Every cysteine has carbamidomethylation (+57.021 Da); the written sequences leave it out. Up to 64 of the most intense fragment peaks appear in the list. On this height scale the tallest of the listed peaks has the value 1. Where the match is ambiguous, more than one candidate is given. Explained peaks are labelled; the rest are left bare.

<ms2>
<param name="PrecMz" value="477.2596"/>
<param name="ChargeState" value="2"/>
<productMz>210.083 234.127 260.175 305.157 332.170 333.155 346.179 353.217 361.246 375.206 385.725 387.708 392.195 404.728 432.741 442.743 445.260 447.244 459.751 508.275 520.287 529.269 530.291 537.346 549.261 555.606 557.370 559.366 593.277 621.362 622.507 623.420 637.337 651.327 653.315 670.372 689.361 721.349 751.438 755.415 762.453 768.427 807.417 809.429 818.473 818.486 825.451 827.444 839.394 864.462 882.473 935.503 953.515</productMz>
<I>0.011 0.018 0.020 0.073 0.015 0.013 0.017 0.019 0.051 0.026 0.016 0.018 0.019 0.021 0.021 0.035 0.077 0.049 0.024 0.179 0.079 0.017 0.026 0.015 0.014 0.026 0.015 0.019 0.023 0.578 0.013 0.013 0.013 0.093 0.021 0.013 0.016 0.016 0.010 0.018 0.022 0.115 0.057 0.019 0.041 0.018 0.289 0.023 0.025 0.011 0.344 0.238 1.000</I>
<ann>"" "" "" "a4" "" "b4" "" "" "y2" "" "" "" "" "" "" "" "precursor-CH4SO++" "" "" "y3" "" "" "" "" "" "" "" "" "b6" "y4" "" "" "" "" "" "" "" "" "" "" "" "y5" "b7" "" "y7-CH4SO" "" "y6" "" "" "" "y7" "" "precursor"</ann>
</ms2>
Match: AGGFLM[Oxidation]K[hydroxyisobutyryl]K
Probability correct: 85%
Elemental formula: C43H72N10O12S; Backbone bonds with an ion: 7 of 7; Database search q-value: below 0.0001; Protein match: Phosphoglycerate kinase 1 (Pgk1, P09411); Residues: 185-192

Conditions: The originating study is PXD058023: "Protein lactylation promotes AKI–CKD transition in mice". Species sampled: Mus musculus. The sample: material: kidney. The proteins were cleaved with trypsin. Mass spectrometer used: timsTOF Pro. Note that fragments of known charge are reported as if singly charged.